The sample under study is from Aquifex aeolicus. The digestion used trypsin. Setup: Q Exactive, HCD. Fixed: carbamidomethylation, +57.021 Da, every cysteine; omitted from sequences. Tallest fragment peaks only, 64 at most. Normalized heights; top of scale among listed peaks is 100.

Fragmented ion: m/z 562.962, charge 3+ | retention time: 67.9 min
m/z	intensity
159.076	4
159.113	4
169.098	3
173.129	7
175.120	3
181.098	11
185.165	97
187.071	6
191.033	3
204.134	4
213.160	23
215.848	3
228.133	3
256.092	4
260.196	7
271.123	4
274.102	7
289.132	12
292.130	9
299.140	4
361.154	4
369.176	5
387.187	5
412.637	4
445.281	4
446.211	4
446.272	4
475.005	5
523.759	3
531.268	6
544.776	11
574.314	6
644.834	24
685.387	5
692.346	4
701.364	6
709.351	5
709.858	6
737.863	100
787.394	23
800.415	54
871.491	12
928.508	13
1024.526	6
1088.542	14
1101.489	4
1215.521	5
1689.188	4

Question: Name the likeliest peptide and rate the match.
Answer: LVGESLCKPEEANLK (confidence 0.99)

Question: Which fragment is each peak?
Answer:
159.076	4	int(GE-CO)
159.113	4	?
169.098	3	?
173.129	7	?
175.120	3	?
181.098	11	?
185.165	97	a2
187.071	6	int(GE)
191.033	3	?
204.134	4	?
213.160	23	b2
215.848	3	?
228.133	3	int(NL)
256.092	4	int(GES-H2O)
260.196	7	y2
271.123	4	?
274.102	7	int(GES)
289.132	12	int(CK)
292.130	9	?
299.140	4	?
361.154	4	int(SLC)
369.176	5	?
387.187	5	int(GESL)
412.637	4	?
445.281	4	y4
446.211	4	?
446.272	4	?
475.005	5	?
523.759	3	?
531.268	6	?
544.776	11	y9++
574.314	6	y5
644.834	24	y11++
685.387	5	?
692.346	4	?
701.364	6	?
709.351	5	y12++
709.858	6	y12++ isotope
737.863	100	y13++
787.394	23	y14++
800.415	54	y7
871.491	12	?
928.508	13	y8
1024.526	6	?
1088.542	14	y9
1101.489	4	?
1215.521	5	?
1689.188	4	?

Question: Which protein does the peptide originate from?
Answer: Arginine--tRNA ligase (argS, O67068), residues 215 to 229.

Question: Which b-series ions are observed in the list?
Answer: b2.

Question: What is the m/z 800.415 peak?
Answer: The annotation at m/z 800.415 is y7, which stands for the last 7 residues (PEEANLK), charge 1+.

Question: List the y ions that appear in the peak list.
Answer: y2, y4, y5, y7, y8, y9, y11, y12, y13 and y14.